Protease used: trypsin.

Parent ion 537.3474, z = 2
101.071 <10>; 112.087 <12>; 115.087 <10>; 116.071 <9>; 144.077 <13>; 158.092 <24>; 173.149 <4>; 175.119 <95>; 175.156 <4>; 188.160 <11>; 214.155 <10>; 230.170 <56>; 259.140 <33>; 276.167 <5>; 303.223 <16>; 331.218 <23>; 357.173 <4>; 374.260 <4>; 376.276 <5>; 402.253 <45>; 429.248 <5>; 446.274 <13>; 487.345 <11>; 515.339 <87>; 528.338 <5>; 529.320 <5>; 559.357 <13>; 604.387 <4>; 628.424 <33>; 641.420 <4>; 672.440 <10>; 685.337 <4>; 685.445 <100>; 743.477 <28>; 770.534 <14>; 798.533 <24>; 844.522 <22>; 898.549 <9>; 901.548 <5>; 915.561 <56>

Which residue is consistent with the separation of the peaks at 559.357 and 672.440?
Observed 113.083, residue mass 113.084, matched to leucine or isoleucine (L/I).

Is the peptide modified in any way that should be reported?
Yes. On the peptide: a TMT 6/10/11-plex tag on the N-terminus.

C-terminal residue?
Arginine (R).

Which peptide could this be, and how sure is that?
[TMT6plex]-TALLGLTR
Assignment confidence: almost certain, 99%

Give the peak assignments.
112.087 [imm R-NH3], 158.092 [y_1-NH3], 175.119 [y_1], 230.170 [tag ion], 259.140 [y_2-NH3], 276.167 [y_2], 303.223 [a_1], 331.218 [b_1], 374.260 [a_2], 402.253 [b_2], 429.248 [y_4-NH3], 446.274 [y_4], 487.345 [a_3], 515.339 [b_3], 528.338 [precursor-H2O++], 559.357 [y_5], 628.424 [b_4], 672.440 [y_6], 685.445 [b_5], 743.477 [y_7], 770.534 [a_6], 798.533 [b_6]

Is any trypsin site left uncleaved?
None present.

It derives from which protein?
Dehydrogenase/reductase SDR family member 2, mitochondrial (DHRS2, Q13268), residues 190 to 197.

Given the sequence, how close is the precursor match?
The calculated m/z is 537.3476, so the error is -0.5 ppm.

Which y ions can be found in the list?
y1, y2, y4, y5, y6 and y7.